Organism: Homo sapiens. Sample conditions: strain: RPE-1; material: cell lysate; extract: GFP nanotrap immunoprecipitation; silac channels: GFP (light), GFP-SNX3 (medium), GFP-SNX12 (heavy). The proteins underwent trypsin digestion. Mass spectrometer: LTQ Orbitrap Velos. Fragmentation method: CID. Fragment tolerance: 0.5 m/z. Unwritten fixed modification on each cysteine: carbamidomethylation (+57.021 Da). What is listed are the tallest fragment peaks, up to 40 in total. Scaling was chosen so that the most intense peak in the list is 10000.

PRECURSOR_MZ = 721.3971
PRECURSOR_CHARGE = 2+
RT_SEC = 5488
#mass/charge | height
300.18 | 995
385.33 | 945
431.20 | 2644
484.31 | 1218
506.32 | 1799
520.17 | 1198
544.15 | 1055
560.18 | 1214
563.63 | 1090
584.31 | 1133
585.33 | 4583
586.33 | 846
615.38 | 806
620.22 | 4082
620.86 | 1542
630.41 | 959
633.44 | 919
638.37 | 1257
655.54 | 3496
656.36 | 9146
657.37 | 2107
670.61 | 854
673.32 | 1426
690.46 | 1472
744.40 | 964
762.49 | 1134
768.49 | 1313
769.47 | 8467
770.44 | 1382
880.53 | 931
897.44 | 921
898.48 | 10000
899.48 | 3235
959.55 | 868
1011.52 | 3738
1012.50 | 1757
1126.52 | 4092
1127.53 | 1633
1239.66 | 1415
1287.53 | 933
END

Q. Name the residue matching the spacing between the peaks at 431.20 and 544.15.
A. Between the peaks lies a gap of 112.95, matching leucine or isoleucine (L/I), for which the residue mass is 113.08.

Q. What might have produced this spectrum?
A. MALDIEIATYR(+10)K(+8)
Probability: 0.99

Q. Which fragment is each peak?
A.
898.48,y7
656.36,y5
769.47,y6
585.33,y4
1126.52,y9
620.22,y10++
1011.52,y8
899.48,y7 13C
431.20,b4
657.37,y5 13C
506.32,y8++
1012.50,y8 13C
1127.53,y9 13C
673.32,b6
1239.66,y10
770.44,y6 13C
638.37,y5-H2O
484.31,y3
544.15,b5
385.33,y6++
1287.53,b11
880.53,y7-H2O
586.33,y4 13C

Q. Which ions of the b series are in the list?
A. b4, b5, b6 and b11.

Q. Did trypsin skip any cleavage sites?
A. No missed sites.

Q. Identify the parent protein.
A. Vimentin (VIM, P08670), residues 391 to 402; number of other genes with the same peptide: 1.